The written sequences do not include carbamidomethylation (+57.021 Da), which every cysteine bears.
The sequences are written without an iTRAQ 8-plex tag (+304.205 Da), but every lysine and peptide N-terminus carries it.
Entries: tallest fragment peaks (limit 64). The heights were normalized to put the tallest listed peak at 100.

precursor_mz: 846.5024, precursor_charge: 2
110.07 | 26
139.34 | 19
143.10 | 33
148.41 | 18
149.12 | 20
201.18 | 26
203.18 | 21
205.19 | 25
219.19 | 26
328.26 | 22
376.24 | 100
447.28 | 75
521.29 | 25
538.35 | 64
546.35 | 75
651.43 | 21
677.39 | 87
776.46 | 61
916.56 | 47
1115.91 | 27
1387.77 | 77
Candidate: AAVMVHQLSK 0.99
Molecular formula: C61[13C]14H130N20[15N]2O19S
Bonds covered: 7 of 9
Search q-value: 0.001
Neutral mass: 1690.990 Da
Order not shown by the fragments: H6-Q7, S9-K10
Interpreted peaks: b1 376.24, b4 677.39, b2 447.28, b3 546.35, y2 538.35, b5 776.46, Imm-H 110.07, b7(2+) 521.29, y3 651.43

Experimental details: Cleavage enzyme: trypsin. Instrument | Q Exactive.